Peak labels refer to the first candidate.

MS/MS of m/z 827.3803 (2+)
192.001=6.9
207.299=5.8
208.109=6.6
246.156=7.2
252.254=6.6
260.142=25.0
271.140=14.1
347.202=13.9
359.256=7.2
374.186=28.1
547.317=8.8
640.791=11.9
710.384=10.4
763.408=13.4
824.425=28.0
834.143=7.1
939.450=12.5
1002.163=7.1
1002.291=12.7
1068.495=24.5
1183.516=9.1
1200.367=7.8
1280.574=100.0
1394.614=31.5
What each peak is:
246.156  y2
260.142  b2
347.202  y3
374.186  b3
547.317  y5
640.791  y11^2+
710.384  y6
824.425  y7
939.450  y8
1068.495  y9
1183.516  y10
1280.574  y11
1394.614  y12
Top hit: MKNPDEDNYSITAR (firm, 99%)
Error: -0.2 ppm | Cleavages seen: 10 of 13 | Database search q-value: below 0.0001 | Source protein: Glutamate synthase [NADPH] large chain (gltB, Q8KFC6) | Residues: 463-476 | Organism: Chlorobaculum tepidum | Precursor neutral mass: 1652.746 Da | Order not fixed by the main ion series: M1-K2, S10-I11, A13-R14

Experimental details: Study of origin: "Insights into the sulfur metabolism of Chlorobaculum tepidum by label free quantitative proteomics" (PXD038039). The sample originates from Chlorobaculum tepidum TLS. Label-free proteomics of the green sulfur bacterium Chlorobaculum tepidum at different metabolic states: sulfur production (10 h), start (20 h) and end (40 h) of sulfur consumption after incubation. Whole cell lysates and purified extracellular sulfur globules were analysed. Sample details: material: whole cell lysate; time: 40 hours post incubation. Cleavage enzyme: trypsin. Tandem mass spectra were obtained by HCD.